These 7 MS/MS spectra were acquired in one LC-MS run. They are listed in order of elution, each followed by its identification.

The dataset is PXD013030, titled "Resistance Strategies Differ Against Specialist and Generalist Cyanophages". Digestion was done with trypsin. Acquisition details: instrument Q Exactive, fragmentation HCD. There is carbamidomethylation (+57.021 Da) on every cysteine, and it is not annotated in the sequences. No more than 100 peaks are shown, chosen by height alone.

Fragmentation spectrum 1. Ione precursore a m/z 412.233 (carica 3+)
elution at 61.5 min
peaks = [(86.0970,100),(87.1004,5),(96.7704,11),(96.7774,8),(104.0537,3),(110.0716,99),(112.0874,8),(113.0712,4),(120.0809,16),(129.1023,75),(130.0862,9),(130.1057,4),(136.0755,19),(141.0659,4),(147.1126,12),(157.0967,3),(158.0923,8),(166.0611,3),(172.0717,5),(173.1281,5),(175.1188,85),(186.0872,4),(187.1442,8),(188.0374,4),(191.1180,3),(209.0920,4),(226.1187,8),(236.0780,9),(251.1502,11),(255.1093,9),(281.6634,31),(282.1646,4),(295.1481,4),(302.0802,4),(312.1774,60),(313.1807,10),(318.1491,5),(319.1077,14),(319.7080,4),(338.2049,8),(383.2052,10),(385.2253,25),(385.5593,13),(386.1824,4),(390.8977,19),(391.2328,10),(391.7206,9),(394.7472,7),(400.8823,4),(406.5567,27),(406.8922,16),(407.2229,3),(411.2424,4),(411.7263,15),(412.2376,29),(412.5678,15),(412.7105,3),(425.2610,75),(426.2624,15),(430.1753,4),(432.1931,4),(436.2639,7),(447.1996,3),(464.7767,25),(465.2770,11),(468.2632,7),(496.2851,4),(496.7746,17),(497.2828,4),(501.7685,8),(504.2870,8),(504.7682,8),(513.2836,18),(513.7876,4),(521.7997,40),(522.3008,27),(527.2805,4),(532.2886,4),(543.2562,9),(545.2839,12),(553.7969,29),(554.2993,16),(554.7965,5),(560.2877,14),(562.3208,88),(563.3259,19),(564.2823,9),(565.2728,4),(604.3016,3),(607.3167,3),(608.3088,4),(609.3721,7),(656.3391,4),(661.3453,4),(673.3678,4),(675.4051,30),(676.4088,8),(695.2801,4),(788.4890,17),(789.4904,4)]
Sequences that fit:
- KNGM[+15.9949]LLHIHR [0.99]
Explained intensity: 71%
Bonds covered: 9 of 9
Order not shown by the fragments: none
Peak annotations: L/I immonium at 86.0970, L/I immonium iso1 at 87.1004, M immonium at 104.0537, H immonium at 110.0716, R-NH3 immonium at 112.0874, b2-H2O++ at 113.0712, y1-NH3 at 158.0923, int(NG) at 172.0717, y1 at 175.1188, b2-NH3 at 226.1187, int(LH) at 251.1502, y4++ at 281.6634, y4++ iso1 at 282.1646, y2-NH3 at 295.1481, y2 at 312.1774, y2 iso1 at 313.1807, int(GM[+15.9949]L) at 318.1491, int(NGM[+15.9949]) at 319.1077, y5++ at 338.2049, b4-CH4SO at 383.2052, prec-CH4SO+++ at 390.8977, prec-CH4SO+++ iso1 at 391.2328, y6++ at 394.7472, prec-NH3+++ at 406.5567, prec-NH3+++ iso1 at 406.8922, prec-NH3+++ iso2 at 407.2229, y3 at 425.2610, y3 iso1 at 426.2624, b4-NH3 at 430.1753, int(NGM[+15.9949]L) at 432.1931, y7-CH4SO++ at 436.2639, b4 at 447.1996, y8-CH4SO++ at 464.7767, y8-CH4SO++ iso1 at 465.2770, y7++ at 468.2632, b5-CH4SO at 496.2851, y8++ at 496.7746, y9-CH4SO++ at 521.7997, y9-CH4SO++ iso1 at 522.3008, a5 at 532.2886, b5-NH3 at 543.2562, y9++ at 553.7969, y9++ iso1 at 554.2993, y9++ iso2 at 554.7965, b5 at 560.2877, y4 at 562.3208, y4 iso1 at 563.3259, b6-CH4SO at 609.3721, b6-NH3 at 656.3391, b6 at 673.3678, y5 at 675.4051, y5 iso1 at 676.4088, y6 at 788.4890, y6 iso1 at 789.4904

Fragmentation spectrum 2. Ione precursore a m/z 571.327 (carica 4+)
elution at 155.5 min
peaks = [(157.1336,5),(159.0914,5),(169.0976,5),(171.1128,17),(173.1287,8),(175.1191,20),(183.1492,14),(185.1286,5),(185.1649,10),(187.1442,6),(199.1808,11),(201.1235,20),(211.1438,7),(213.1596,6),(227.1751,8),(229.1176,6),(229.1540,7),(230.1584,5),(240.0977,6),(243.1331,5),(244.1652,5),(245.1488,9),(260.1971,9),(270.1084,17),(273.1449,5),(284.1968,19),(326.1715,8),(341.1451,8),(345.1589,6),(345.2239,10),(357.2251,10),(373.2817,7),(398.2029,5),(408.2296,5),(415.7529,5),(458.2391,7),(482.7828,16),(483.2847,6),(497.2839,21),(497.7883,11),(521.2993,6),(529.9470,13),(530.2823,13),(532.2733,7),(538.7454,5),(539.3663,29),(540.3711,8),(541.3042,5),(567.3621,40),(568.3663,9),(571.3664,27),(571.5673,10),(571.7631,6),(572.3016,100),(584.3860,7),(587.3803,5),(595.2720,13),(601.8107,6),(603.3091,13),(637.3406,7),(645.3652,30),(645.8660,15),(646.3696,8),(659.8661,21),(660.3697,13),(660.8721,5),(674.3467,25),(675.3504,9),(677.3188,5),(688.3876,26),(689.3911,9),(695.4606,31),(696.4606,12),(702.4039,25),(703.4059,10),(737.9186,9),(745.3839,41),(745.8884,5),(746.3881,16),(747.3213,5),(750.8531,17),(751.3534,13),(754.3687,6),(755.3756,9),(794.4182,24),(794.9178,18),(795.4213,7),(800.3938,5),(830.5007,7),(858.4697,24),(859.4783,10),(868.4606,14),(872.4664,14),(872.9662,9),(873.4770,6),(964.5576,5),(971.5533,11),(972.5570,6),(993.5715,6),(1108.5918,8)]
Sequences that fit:
- RLSPIKPGDPIDYKDVDLLK [0.99]
Explained intensity: 43%
Bonds covered: 11 of 19
Order not shown by the fragments: R1-S3, P4-I5, P7-D9, P10-I11, V16-D17, L19-K20
Peak annotations: y3++ at 187.1442, y2 at 260.1971, int(PGD) at 270.1084, int(DPI) at 326.1715, b3 at 357.2251, y3 at 373.2817, int(KPGD) at 398.2029, y7++ at 415.7529, b9++ at 482.7828, b9++ iso1 at 483.2847, y8++ at 497.2839, y8++ iso1 at 497.7883, y14+++ at 529.9470, y14+++ iso1 at 530.2823, a5 at 539.3663, a5 iso1 at 540.3711, b5 at 567.3621, b5 iso1 at 568.3663, y5 at 587.3803, int(PGDPID) at 595.2720, b17+++ at 637.3406, b12++ at 645.3652, b12++ iso1 at 645.8660, b12++ iso2 at 646.3696, y11++ at 659.8661, y11++ iso1 at 660.3697, y11++ iso2 at 660.8721, b6 at 695.4606, b6 iso1 at 696.4606, y6 at 702.4039, y6 iso1 at 703.4059, y14++ at 794.4182, y14++ iso1 at 794.9178, y14++ iso2 at 795.4213, y7 at 830.5007, y15++ at 858.4697, b9 at 964.5576, y8 at 993.5715, y9 at 1108.5918

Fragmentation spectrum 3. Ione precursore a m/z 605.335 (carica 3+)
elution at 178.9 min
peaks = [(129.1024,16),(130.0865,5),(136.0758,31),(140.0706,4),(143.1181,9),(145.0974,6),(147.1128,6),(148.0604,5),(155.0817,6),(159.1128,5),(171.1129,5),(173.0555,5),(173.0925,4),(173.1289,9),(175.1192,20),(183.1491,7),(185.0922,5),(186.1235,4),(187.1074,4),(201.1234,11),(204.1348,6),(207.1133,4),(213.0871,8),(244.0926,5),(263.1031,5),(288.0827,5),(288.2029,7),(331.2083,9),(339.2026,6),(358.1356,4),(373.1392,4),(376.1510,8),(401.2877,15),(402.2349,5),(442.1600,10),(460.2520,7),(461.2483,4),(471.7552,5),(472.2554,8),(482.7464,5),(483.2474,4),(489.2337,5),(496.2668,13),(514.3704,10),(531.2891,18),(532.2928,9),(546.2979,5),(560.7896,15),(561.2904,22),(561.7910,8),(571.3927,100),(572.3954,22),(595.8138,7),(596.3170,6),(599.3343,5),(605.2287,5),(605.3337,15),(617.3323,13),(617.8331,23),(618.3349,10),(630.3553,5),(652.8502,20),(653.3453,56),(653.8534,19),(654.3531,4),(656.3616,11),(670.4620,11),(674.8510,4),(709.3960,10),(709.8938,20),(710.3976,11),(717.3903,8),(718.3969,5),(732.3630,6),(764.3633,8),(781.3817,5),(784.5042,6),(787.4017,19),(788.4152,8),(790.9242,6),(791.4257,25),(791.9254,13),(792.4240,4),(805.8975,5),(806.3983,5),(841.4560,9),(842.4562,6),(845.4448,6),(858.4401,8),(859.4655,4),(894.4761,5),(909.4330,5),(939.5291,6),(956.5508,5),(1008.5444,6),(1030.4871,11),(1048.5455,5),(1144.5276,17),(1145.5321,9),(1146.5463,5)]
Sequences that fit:
- KLLDEGMAGDNVGLLLR [0.99]
Explained intensity: 30%
Bonds covered: 11 of 16
Order not shown by the fragments: K1-E5, G9-D10
Peak annotations: y1 at 175.1192, int(AGD) at 244.0926, y2 at 288.2029, int(AGDN) at 358.1356, y3 at 401.2877, y4 at 514.3704, y5 at 571.3927, y5 iso1 at 572.3954, b5 at 599.3343, prec+++ at 605.3337, b6 at 656.3616, y6 at 670.4620, y7 at 784.5042, b7 at 787.4017, b8 at 858.4401, y9-NH3 at 939.5291, y9 at 956.5508, b10 at 1030.4871, b11 at 1144.5276, b11 iso1 at 1145.5321

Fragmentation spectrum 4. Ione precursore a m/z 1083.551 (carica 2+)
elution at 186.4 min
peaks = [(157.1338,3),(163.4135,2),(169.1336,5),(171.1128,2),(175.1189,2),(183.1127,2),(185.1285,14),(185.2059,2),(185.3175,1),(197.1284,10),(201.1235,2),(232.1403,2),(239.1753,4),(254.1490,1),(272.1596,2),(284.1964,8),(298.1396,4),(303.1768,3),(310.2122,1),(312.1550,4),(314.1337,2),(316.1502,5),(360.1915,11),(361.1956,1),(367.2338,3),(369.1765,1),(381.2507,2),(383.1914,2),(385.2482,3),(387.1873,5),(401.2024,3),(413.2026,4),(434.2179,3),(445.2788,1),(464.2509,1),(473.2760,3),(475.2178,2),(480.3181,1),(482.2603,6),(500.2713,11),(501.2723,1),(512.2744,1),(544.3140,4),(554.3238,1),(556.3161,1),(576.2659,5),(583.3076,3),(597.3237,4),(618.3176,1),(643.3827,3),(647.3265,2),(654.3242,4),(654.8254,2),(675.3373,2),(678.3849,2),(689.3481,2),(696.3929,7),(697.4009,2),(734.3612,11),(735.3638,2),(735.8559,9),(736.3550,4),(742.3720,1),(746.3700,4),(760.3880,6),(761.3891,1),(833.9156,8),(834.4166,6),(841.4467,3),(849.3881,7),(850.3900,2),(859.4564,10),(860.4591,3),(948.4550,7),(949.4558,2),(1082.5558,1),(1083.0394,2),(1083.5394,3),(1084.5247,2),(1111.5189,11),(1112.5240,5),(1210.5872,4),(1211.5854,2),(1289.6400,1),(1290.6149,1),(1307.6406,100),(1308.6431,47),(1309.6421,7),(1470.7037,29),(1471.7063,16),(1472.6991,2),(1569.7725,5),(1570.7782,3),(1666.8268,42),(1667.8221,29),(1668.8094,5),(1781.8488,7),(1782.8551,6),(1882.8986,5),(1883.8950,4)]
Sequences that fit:
- IAVTDPVYPVYVDSNVMAGR [0.99]
Explained intensity: 88%
Bonds covered: 17 of 19
Order not shown by the fragments: I1-A2, N15-V16
Peak annotations: a2 at 157.1338, int(PV-CO) at 169.1336, int(AV) at 171.1128, y1 at 175.1189, int(VT-H2O) at 183.1127, b2 at 185.1285, int(PV) at 197.1284, int(VT) at 201.1235, y2 at 232.1403, int(AVT-H2O) at 254.1490, int(AVT) at 272.1596, b3 at 284.1964, int(VTD-H2O) at 298.1396, y3 at 303.1768, int(DPV) at 312.1550, int(TDP) at 314.1337, int(VTD) at 316.1502, int(PVY) at 360.1915, int(PVY) iso1 at 361.1956, b4-H2O at 367.2338, b4 at 385.2482, int(AVTD) at 387.1873, int(VTDP) at 413.2026, y4 at 434.2179, int(DPVY) at 475.2178, b5-H2O at 482.2603, b5 at 500.2713, b5 iso1 at 501.2723, int(PVYPV) at 556.3161, b6 at 597.3237, y6 at 647.3265, y12++ at 654.3242, y12++ iso1 at 654.8254, b7-H2O at 678.3849, b7 at 696.3929, b7 iso1 at 697.4009, y7 at 734.3612, y7 iso1 at 735.3638, y13++ at 735.8559, y13++ iso1 at 736.3550, y15++ at 833.9156, y15++ iso1 at 834.4166, b8-H2O at 841.4467, y8 at 849.3881, y8 iso1 at 850.3900, b8 at 859.4564, b8 iso1 at 860.4591, y9 at 948.4550, y9 iso1 at 949.4558, y10 at 1111.5189, y10 iso1 at 1112.5240, y11 at 1210.5872, y11 iso1 at 1211.5854, y12-H2O at 1289.6400, y12-NH3 at 1290.6149, y12 at 1307.6406, y12 iso1 at 1308.6431, y12 iso2 at 1309.6421, y13 at 1470.7037, y13 iso1 at 1471.7063, y13 iso2 at 1472.6991, y14 at 1569.7725, y14 iso1 at 1570.7782, y15 at 1666.8268, y15 iso1 at 1667.8221, y16 at 1781.8488, y16 iso1 at 1782.8551, y17 at 1882.8986, y17 iso1 at 1883.8950

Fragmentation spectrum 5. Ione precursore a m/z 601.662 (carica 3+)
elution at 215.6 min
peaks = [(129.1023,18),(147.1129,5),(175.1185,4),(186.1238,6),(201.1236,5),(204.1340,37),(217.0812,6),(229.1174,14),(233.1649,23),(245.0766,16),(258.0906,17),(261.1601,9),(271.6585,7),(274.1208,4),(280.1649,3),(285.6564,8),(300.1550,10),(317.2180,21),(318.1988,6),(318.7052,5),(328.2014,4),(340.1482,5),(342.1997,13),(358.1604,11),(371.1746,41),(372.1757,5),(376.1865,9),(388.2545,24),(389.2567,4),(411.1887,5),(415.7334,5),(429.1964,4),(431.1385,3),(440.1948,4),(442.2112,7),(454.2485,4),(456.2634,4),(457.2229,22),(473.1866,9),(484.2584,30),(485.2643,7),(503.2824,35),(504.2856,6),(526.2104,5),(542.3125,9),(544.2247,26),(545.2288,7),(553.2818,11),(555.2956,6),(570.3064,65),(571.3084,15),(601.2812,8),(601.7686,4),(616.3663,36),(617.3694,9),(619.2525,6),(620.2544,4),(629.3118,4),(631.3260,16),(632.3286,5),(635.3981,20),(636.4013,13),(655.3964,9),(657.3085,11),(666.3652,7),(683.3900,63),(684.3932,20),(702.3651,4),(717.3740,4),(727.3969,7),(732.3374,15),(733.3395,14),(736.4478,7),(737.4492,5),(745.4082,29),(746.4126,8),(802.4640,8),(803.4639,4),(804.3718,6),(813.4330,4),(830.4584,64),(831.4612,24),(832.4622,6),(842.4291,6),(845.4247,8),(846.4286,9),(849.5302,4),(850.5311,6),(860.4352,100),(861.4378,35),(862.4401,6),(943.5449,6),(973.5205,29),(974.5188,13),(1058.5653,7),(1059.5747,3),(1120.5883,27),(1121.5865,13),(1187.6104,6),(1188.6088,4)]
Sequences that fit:
- KAPCIIFIDELDAIGK [0.99]
Explained intensity: 82%
Bonds covered: 12 of 15
Order not shown by the fragments: K1-C4
Peak annotations: y1-H2O at 129.1023, y1 at 147.1129, y2-H2O at 186.1238, y2 at 204.1340, int(DE-CO) at 217.0812, b4++ at 229.1174, int(IF-CO) at 233.1649, int(DE) at 245.0766, int(PC) at 258.0906, int(IF) at 261.1601, int(CI) at 274.1208, b3-NH3 at 280.1649, b5++ at 285.6564, int(LDA) at 300.1550, y3 at 317.2180, int(IDE-H2O) at 340.1482, b6++ at 342.1997, int(IDE) at 358.1604, int(PCI) at 371.1746, int(PCI) iso1 at 372.1757, int(FID) at 376.1865, y4 at 388.2545, y4 iso1 at 389.2567, b7++ at 415.7334, int(ELDA) at 429.1964, b4-NH3 at 440.1948, int(APCI) at 442.2112, b4 at 457.2229, int(DELD) at 473.1866, int(PCII) at 484.2584, int(PCII) iso1 at 485.2643, y5 at 503.2824, y5 iso1 at 504.2856, a5 at 542.3125, b5-NH3 at 553.2818, b5 at 570.3064, b5 iso1 at 571.3084, y6 at 616.3663, y6 iso1 at 617.3694, int(PCIIF) at 631.3260, int(PCIIF) iso1 at 632.3286, a6 at 655.3964, b6-NH3 at 666.3652, b6 at 683.3900, b6 iso1 at 684.3932, y7-H2O at 727.3969, y7 at 745.4082, y7 iso1 at 746.4126, a7 at 802.4640, a7 iso1 at 803.4639, b7-NH3 at 813.4330, b7 at 830.4584, b7 iso1 at 831.4612, b7 iso2 at 832.4622, y8-H2O at 842.4291, y8 at 860.4352, y8 iso1 at 861.4378, y8 iso2 at 862.4401, b8 at 943.5449, y9 at 973.5205, y9 iso1 at 974.5188, b9 at 1058.5653, b9 iso1 at 1059.5747, y10 at 1120.5883, y10 iso1 at 1121.5865, b10 at 1187.6104, b10 iso1 at 1188.6088

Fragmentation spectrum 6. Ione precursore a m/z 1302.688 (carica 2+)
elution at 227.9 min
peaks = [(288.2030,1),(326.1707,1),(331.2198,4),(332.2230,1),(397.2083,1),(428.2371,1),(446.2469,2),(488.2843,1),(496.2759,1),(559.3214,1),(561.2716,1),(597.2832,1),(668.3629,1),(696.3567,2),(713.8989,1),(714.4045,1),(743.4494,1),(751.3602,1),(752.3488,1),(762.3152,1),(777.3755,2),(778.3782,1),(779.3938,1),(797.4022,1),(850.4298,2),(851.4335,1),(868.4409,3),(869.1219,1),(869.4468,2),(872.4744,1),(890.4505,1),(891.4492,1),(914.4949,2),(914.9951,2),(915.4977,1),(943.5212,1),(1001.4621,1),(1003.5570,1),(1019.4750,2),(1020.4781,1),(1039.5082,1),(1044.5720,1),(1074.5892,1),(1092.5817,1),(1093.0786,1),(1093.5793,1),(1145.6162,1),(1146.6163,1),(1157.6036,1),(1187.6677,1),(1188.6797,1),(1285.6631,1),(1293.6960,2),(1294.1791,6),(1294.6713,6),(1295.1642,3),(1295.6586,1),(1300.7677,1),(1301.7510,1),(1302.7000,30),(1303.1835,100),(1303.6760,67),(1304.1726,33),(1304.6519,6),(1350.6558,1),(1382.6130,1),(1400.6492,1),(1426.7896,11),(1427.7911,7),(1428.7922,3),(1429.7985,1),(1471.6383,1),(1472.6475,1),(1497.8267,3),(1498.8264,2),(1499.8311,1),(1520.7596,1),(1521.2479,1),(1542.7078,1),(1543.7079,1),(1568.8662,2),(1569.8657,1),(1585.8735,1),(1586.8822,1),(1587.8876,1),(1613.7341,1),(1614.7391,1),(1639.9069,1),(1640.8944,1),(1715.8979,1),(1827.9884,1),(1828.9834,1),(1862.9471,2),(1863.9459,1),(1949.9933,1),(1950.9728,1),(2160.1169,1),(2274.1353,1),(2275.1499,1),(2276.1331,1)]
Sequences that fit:
- YKELQDIIAILGLDELSEDDRR [0.99]
Explained intensity: 16%
Bonds covered: 12 of 21
Order not shown by the fragments: Y1-E3, L4-D6, G12-D14, E15-L16, S17-E18
Peak annotations: y2 at 331.2198, y2 iso1 at 332.2230, y3-H2O at 428.2371, y3 at 446.2469, y4 at 561.2716, b6 at 777.3755, b6 iso1 at 778.3782, b7 at 890.4505, b7 iso1 at 891.4492, b16++ at 914.4949, b16++ iso1 at 914.9951, b16++ iso2 at 915.4977, y8-H2O at 1001.4621, b8 at 1003.5570, y8 at 1019.4750, y8 iso1 at 1020.4781, b9 at 1074.5892, y19++ at 1092.5817, y19++ iso1 at 1093.0786, y19++ iso2 at 1093.5793, b10 at 1187.6677, b10 iso1 at 1188.6797, prec-H2O++ at 1293.6960, prec-NH3++ at 1294.1791, prec-NH3++ iso1 at 1294.6713, prec-NH3++ iso2 at 1295.1642, prec-NH3++ iso3 at 1295.6586, b11 at 1300.7677, y12-NH3 at 1400.6492, b14-NH3 at 1568.8662, b14-NH3 iso1 at 1569.8657, b14 at 1585.8735, b14 iso1 at 1586.8822, b14 iso2 at 1587.8876, b16 at 1827.9884, b16 iso1 at 1828.9834, b20 at 2274.1353, b20 iso1 at 2275.1499

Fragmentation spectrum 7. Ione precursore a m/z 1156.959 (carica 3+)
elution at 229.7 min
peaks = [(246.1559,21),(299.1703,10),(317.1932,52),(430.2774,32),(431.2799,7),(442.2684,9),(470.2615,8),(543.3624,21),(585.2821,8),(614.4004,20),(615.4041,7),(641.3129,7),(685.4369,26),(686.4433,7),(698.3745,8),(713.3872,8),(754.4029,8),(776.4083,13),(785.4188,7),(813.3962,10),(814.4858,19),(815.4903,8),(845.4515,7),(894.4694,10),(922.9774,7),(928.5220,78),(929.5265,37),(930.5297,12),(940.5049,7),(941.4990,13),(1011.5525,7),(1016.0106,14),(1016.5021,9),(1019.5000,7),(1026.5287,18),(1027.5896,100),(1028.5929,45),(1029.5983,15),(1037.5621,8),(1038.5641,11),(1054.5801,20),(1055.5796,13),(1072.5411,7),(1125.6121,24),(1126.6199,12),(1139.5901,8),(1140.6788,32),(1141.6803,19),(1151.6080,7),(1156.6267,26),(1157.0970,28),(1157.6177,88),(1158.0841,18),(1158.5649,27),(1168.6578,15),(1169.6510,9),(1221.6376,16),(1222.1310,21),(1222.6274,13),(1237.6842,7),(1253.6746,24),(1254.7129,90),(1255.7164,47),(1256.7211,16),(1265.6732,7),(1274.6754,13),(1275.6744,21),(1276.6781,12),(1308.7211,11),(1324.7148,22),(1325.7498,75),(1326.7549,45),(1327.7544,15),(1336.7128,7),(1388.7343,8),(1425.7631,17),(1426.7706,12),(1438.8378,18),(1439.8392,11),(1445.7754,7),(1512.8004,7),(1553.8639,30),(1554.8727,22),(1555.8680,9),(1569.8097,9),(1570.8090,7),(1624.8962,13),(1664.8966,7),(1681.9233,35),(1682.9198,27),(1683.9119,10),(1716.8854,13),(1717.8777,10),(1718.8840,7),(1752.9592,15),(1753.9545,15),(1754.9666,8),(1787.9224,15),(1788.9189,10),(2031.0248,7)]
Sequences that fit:
- LAEGVDLDKIAQATSGFAGADLANLVNEAALLAAR [0.90]
Explained intensity: 80%
Bonds covered: 29 of 34
Order not shown by the fragments: L1-V5, A34-R35
Peak annotations: y2 at 246.1559, int(LAN) at 299.1703, y3 at 317.1932, y4 at 430.2774, y4 iso1 at 431.2799, a5 at 442.2684, b5 at 470.2615, y5 at 543.3624, b6 at 585.2821, y6 at 614.4004, y6 iso1 at 615.4041, y7 at 685.4369, y7 iso1 at 686.4433, b7 at 698.3745, b14++ at 713.3872, b16-H2O++ at 776.4083, b16++ at 785.4188, b8 at 813.3962, y8 at 814.4858, y8 iso1 at 815.4903, b18++ at 894.4694, b19++ at 922.9774, y9 at 928.5220, y9 iso1 at 929.5265, y9 iso2 at 930.5297, b9 at 941.4990, b21++ at 1016.0106, y10 at 1027.5896, y10 iso1 at 1028.5929, y10 iso2 at 1029.5983, b10-NH3 at 1037.5621, b10 at 1054.5801, b10 iso1 at 1055.5796, b22++ at 1072.5411, b11 at 1125.6121, b11 iso1 at 1126.6199, y11 at 1140.6788, y11 iso1 at 1141.6803, b25++ at 1221.6376, b25++ iso1 at 1222.1310, b25++ iso2 at 1222.6274, y12-NH3 at 1237.6842, b12 at 1253.6746, y12 at 1254.7129, y12 iso1 at 1255.7164, y12 iso2 at 1256.7211, y13-NH3 at 1308.7211, b13 at 1324.7148, y13 at 1325.7498, y13 iso1 at 1326.7549, y13 iso2 at 1327.7544, b14 at 1425.7631, b14 iso1 at 1426.7706, y14 at 1438.8378, y14 iso1 at 1439.8392, b15 at 1512.8004, y15 at 1553.8639, y15 iso1 at 1554.8727, y15 iso2 at 1555.8680, b16 at 1569.8097, b16 iso1 at 1570.8090, y16 at 1624.8962, y17-NH3 at 1664.8966, y17 at 1681.9233, y17 iso1 at 1682.9198, y17 iso2 at 1683.9119, b17 at 1716.8854, b17 iso1 at 1717.8777, b17 iso2 at 1718.8840, y18 at 1752.9592, y18 iso1 at 1753.9545, y18 iso2 at 1754.9666, b18 at 1787.9224, b18 iso1 at 1788.9189, b21 at 2031.0248